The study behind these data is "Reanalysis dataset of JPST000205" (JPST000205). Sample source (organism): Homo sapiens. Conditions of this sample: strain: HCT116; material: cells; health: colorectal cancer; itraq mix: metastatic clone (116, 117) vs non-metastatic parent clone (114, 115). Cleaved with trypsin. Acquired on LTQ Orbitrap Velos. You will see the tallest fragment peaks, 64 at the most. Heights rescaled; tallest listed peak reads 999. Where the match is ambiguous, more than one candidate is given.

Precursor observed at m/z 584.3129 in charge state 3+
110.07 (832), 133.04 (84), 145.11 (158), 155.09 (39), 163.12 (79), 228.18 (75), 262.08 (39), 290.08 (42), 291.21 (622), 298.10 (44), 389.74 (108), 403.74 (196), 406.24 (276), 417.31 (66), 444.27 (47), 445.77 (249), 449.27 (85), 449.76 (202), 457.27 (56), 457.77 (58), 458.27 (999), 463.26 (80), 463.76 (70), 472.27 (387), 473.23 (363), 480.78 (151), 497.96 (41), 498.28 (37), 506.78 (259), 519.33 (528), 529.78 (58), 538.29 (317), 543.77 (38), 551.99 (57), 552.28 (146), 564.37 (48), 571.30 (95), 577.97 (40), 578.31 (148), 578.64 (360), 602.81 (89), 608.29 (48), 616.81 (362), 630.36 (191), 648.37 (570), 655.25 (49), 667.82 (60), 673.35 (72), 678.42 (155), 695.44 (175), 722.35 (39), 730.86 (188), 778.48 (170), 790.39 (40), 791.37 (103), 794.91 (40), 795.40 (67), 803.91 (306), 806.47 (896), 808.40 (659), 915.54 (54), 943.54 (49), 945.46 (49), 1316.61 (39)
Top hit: (itraq4)-K(itraq4)FGGQHC(cam)EIDK(itraq4)
Conf.: very strong, 99%
Chemical formula: C68[13C]9H123N20[15N]3O21S
Theoretical neutral mass: 1749.9198 Da
Bond coverage: 9 of 10
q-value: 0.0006
Protein match: Urokinase-type plasminogen activator (PLAU, P00749)
Precursor neutral mass: 1749.917 Da
Assignments: 806.47 = b5, 110.07 = H immonium, 808.40 = y5, 291.21 = y1, 648.37 = y4, 519.33 = y3, 472.27 = b6++, 473.23 = y6++, 616.81 = b8++, 578.64 = precursor-NH3+++, 406.24 = y2, 403.74 = b5++, 630.36 = y4-H2O, 730.86 = b10++, 778.48 = a5, 145.11 = cleaved tag, 678.42 = b4, 578.31 = precursor-H2O+++, 791.37 = y5-NH3, 133.04 = C(cam) immonium, 463.26 = b6-H2O++, 673.35 = b9++, 463.76 = b6-NH3++, 417.31 = b1, 667.82 = y10++, 915.54 = a6, 943.54 = b6, 945.46 = y6, 608.29 = b8-NH3++, 564.37 = b2, 298.10 = internal-HC(cam), 290.08 = internal-C(cam)E, 790.39 = y5-H2O, 1316.61 = y10-H2O, 722.35 = b10-NH3++, 262.08 = internal-C(cam)E-CO, 543.77 = b7-NH3++